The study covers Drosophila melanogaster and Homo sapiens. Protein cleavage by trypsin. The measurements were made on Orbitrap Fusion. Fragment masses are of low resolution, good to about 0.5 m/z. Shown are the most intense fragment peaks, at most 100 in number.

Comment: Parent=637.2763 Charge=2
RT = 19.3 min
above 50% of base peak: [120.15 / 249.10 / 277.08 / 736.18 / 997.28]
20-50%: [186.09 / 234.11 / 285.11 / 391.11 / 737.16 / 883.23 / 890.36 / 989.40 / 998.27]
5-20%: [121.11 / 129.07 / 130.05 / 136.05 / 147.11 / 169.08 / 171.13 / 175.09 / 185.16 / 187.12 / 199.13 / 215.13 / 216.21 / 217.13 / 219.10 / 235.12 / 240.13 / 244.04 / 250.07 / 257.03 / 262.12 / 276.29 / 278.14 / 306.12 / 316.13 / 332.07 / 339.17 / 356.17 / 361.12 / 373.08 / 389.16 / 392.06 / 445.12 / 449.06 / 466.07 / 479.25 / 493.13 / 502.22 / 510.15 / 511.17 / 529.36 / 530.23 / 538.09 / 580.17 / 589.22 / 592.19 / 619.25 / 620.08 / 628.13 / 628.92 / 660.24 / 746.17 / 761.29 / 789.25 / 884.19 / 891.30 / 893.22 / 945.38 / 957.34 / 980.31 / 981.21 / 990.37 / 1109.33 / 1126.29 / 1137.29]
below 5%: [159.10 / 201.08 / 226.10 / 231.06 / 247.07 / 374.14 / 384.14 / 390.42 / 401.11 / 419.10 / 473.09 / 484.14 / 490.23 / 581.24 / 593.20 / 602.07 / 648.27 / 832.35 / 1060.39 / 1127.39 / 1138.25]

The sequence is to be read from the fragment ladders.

Precursor m/z 637.2763, charge 2+, neutral mass 1272.538 Da.

y ions, from the C-terminus, starting at water plus a proton (19.018):
y1 175.09: +156.07 = R
y2 306.12: +131.03 = M
y3 466.07: +159.95 = C(+57.02)
y4 580.17: +114.10 = N
y? 736.18: +156.01 = a gap that may be R, or G + V (this step gives no order)
y? 883.23: +147.05 = F
y? 997.28: +114.05 = N
y? 1126.29: +129.01 = E
Remainder from the last y ion to MH+: 147.26 = F

b-ion series, N-terminus onward, starting at 1.007 (a proton):
b2 277.08: +276.07 = a gap that may be E + F, or E + M(+15.99), or L/I + Y (this step gives no order)
b3 391.11: +114.03 = N
b4 538.09: +146.98 = F

That gives FENF(156.01 Da)NC(+57.02)MR; these steps do not settle the rest.

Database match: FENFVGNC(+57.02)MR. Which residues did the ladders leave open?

The gap of 156.01 is VG, calculated 156.090.
Peptide mass: 1272.538 Da (calculated).

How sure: almost certain
Marked peaks:
mz,ion
175.09,y1
249.10,a2
277.08,b2
306.12,y2
373.08,b3-H2O
391.11,b3
392.06,b3 iso1
449.06,y3-NH3
466.07,y3
510.15,a4
538.09,b4
580.17,y4
581.24,y4 iso1
620.08,b5-NH3 or y5-NH3
628.13,prec-H2O^2
736.18,y6
737.16,y6 iso1
883.23,y7
884.19,y7 iso1
980.31,y8-NH3
981.21,y8-NH3 iso1
997.28,y8
998.27,y8 iso1
1109.33,y9-NH3
1126.29,y9
1127.39,y9 iso1